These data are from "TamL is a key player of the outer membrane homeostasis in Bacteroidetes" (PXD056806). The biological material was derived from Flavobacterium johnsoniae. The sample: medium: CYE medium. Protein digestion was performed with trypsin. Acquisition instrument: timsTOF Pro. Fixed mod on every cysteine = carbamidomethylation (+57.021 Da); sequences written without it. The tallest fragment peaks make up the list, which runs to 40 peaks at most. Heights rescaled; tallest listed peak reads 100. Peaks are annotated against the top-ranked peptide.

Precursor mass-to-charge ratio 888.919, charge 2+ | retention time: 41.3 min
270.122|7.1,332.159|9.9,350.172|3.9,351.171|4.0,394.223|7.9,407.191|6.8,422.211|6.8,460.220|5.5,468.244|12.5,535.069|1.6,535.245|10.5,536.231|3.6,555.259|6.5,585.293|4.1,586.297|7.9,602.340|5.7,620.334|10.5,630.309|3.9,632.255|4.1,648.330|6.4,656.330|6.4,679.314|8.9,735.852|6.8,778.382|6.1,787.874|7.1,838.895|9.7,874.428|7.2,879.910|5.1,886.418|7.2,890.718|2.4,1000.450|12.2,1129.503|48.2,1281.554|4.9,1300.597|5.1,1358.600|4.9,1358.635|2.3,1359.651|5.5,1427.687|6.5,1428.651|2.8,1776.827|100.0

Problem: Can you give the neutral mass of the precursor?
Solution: With 1.00728 as the proton mass, (m/z − 1.00728) × 2 = 1775.823 Da.

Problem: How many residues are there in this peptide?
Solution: Peptide length = 17 residues.

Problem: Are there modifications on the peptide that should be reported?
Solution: The answer is no.

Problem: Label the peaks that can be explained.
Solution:
y4	468.244
y6 +TS	656.330
y8 +TE	886.418
y9 +N	1000.450
y10 +E	1129.503
y14	1427.687
y15++ +F	787.874
b3 +TTF	350.172
b6 +AGG	535.245
b7 +I	648.330
b3-H2O	332.159
b5-H2O	460.220
p-H2O++	879.910
p	1776.827

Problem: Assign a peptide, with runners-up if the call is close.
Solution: TTFAGGIENTETSASYK
Match confidence: secure, 99%

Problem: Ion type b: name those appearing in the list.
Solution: b3, b6 and b7.

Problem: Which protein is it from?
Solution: SusC-like TonB-dependent receptor (Fjoh_4255, A5FC08), residues 481 to 497.